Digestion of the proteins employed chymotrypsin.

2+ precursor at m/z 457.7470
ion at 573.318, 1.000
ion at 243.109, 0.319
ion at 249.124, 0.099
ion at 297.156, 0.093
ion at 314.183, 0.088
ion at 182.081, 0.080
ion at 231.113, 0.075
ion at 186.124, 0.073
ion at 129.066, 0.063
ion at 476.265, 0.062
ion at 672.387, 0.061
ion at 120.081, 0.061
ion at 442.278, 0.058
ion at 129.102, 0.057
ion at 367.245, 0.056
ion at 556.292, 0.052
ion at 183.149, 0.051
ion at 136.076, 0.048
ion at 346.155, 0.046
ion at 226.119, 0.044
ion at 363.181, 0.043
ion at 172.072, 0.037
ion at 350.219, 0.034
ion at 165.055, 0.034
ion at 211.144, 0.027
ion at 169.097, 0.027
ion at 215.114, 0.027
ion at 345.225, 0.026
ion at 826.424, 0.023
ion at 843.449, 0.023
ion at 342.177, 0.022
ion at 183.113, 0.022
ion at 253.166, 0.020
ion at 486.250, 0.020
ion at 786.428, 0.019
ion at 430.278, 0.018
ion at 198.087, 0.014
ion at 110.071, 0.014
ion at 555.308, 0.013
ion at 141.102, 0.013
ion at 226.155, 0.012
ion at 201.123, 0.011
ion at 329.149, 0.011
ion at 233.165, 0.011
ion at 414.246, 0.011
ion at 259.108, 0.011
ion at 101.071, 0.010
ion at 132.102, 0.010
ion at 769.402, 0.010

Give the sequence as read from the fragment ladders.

Precursor (2+) at m/z 457.7470: neutral mass 913.479 Da.

y fragments, read from the C-terminus, starting with one water and one proton (19.018):
y 363.181: +344.163 = a stretch of undetermined residues
y 476.265: +113.084 = L/I
y 573.318: +97.053 = P
y 672.387: +99.069 = V
y 786.428: +114.041 = N
y 843.449: +57.021 = G
Last y ion to whole peptide (MH+): 71.04 = A

b ions read from the N-terminal end; the starting point is a proton (1.007):
b 129.066: +128.059 = a gap, perhaps Q, or A + G
b 243.109: +114.043 = N
b 342.177: +99.068 = V

Partial sequence: AGNVPL[344.163]. Read L as L or I.

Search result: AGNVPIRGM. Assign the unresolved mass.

344.163 Da is RGM, whose residues add up to 344.163.
Peptide mass: 913.480 Da (calculated).

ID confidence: almost certain
Fragment matches:
101.071,a(2)
129.066,b(2)
172.072,internal GN
183.149,internal PI-CO
211.144,internal PI
215.114,a(3)
243.109,b(3)
314.183,a(4)
342.177,b(4)
346.155,y(3)-NH3
363.181,y(3)
367.245,internal PIR
476.265,y(4)
556.292,y(5)-NH3
573.318,y(5)
672.387,y(6)
769.402,y(7)-NH3
786.428,y(7)
826.424,y(8)-NH3
843.449,y(8)